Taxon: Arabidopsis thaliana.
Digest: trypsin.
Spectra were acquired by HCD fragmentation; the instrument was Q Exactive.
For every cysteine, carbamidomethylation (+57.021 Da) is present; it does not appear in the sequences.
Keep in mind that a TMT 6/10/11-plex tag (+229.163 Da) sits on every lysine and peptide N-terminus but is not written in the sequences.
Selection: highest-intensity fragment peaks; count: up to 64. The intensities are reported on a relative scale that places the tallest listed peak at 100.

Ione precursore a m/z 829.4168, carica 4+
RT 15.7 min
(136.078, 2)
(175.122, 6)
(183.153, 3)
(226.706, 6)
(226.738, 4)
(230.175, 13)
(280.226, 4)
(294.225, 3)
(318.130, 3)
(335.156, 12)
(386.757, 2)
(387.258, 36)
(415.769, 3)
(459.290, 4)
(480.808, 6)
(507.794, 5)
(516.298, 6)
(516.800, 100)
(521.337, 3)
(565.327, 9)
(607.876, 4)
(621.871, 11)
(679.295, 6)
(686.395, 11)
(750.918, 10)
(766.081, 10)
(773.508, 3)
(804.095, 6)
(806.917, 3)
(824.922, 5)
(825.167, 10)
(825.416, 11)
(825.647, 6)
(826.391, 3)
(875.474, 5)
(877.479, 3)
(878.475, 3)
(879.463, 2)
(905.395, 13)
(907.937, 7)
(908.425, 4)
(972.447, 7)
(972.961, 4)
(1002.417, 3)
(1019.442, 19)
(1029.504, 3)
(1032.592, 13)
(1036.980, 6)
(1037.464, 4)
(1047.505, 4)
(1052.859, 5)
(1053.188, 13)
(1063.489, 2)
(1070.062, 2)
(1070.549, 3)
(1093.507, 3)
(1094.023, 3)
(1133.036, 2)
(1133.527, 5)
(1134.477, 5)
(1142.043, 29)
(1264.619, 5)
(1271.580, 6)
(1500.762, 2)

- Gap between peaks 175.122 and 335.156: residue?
  The gap amounts to 160.034; the matching residue is cysteine (C) with carbamidomethylation at residue mass 160.031.

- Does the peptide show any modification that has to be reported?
  No modification to report.

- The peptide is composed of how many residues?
  It contains 22 residues.

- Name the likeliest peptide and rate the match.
  * KADGSDPLEEYCKDNPETNECR | firm

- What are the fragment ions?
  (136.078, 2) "imm. Y"
(175.122, 6) "y1"
(183.153, 3) "unassigned"
(226.706, 6) "unassigned"
(226.738, 4) "unassigned"
(230.175, 13) "whole tag"
(280.226, 4) "unassigned"
(294.225, 3) "b1^2+"
(318.130, 3) "y2-17"
(335.156, 12) "y2"
(386.757, 2) "unassigned"
(387.258, 36) "b3^2+"
(415.769, 3) "b4^2+"
(459.290, 4) "b5^2+"
(480.808, 6) "unassigned"
(507.794, 5) "b6-18^2+"
(516.298, 6) "unassigned"
(516.800, 100) "b6^2+"
(521.337, 3) "unassigned"
(565.327, 9) "b7^2+"
(607.876, 4) "unassigned"
(621.871, 11) "b8^2+"
(679.295, 6) "y5"
(686.395, 11) "b9^2+"
(750.918, 10) "b10^2+"
(766.081, 10) "b14^3+"
(773.508, 3) "b3"
(804.095, 6) "b15^3+"
(806.917, 3) "unassigned"
(824.922, 5) "precursor-18^4+"
(825.167, 10) "precursor-17^4+"
(825.416, 11) "precursor-17^4+ isotope"
(825.647, 6) "unassigned"
(826.391, 3) "y11^2+"
(875.474, 5) "unassigned"
(877.479, 3) "unassigned"
(878.475, 3) "unassigned"
(879.463, 2) "b17^3+"
(905.395, 13) "y7"
(907.937, 7) "unassigned"
(908.425, 4) "unassigned"
(972.447, 7) "y13^2+"
(972.961, 4) "y13^2+ isotope"
(1002.417, 3) "y8-17"
(1019.442, 19) "y8"
(1029.504, 3) "unassigned"
(1032.592, 13) "b6"
(1036.980, 6) "y14^2+"
(1037.464, 4) "y14^2+ isotope"
(1047.505, 4) "b21^3+"
(1052.859, 5) "unassigned"
(1053.188, 13) "unassigned"
(1063.489, 2) "unassigned"
(1070.062, 2) "unassigned"
(1070.549, 3) "unassigned"
(1093.507, 3) "y15^2+"
(1094.023, 3) "y15^2+ isotope"
(1133.036, 2) "y16-18^2+"
(1133.527, 5) "y16-17^2+"
(1134.477, 5) "y9"
(1142.043, 29) "y16^2+"
(1264.619, 5) "unassigned"
(1271.580, 6) "y19^2+"
(1500.762, 2) "unassigned"